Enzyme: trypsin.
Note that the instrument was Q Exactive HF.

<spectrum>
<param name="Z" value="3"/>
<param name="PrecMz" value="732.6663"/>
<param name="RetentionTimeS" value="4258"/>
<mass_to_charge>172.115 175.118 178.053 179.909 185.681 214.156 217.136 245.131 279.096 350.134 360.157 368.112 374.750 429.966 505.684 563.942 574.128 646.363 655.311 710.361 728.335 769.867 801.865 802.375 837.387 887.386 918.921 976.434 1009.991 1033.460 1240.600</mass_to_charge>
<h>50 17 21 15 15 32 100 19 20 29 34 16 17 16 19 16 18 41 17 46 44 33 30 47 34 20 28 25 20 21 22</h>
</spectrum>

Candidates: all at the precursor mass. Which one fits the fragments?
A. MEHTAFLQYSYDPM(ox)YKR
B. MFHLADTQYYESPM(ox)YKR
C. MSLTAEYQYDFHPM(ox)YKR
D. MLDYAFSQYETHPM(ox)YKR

Final answer: D, MLDYAFSQYETHPM(ox)YKR.

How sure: near certain, 99%
Fragment assignments: 175.12 y1 | 217.14 a2 | 245.13 b2 | 279.10 int DY | 350.13 int DYA | 360.16 b3 | 646.36 y5-CH4SO | 710.36 y5 | 728.34 y11 2+ | 769.87 y12-CH4SO 2+ | 801.87 y12 2+ | 837.39 y13 2+ | 918.92 y14 2+ | 976.43 y15 2+